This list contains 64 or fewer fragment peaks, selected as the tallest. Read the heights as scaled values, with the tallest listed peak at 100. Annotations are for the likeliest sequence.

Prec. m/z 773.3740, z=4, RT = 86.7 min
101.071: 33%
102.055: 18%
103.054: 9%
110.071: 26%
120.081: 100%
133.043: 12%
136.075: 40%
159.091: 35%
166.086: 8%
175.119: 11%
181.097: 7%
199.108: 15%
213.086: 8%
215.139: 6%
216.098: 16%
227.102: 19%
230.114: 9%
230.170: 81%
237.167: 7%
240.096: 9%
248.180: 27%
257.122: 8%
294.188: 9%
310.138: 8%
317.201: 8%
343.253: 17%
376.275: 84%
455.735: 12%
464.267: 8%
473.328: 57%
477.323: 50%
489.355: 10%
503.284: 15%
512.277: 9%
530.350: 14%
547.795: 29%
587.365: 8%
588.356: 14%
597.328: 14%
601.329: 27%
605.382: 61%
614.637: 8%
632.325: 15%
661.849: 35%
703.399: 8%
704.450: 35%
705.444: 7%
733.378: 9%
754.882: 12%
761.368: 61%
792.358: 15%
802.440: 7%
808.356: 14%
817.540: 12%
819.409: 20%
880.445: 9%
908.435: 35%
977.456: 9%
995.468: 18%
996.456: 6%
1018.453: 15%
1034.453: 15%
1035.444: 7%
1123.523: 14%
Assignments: y1 +K[+229.1629] (376.275); y2 +T (477.323); y3 +Q (605.382); y4 +V (704.450); b1 +[+229.1629]-I (343.253); b2 +C[+57.0215] (503.284); b3 +E (632.325); b4 +E (761.368); b5 +F (908.435); b6 +S (995.468); b7 +Q (1123.523); y3-18 (587.365); y3-17 (588.356); y3-18(2+) (294.188); b6-18 (977.456); a4 (733.378); a5 (880.445); int SQ (216.098); int TQ (230.114); int QQ (257.122); imm(Q) (101.071); imm(E) (102.055); imm(F) (120.081); imm(C(cam)) (133.043); intact tag (230.170)
Top hit: [+229.1629]-IC[+57.0215]EEFSQQADDQGC[+57.0215]FTQLVQTK[+229.1629] (very strong)
Modified residues: a TMT 6/10/11-plex tag on the N-terminus, carbamidomethylation on C2, carbamidomethylation on C14 and a TMT 6/10/11-plex tag on K22
Elemental formula: C126[13C]8H210N32[15N]2O45S2
Calculated mass: 3089.4840 Da
Mass error: -5.5 ppm
Explained intensity: 55%
Cleavages seen: 11 of 21
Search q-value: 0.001
Source protein: Pregnancy zone protein-like (PZP, A0ABI7YCX2)
Location: 284-305
Species: Felis catus

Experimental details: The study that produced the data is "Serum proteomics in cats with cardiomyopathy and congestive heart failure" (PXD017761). Origin (species): Felis catus. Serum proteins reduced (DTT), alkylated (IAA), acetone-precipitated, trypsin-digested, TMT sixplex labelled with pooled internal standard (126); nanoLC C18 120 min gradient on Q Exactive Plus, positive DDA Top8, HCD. The digesting enzyme was trypsin.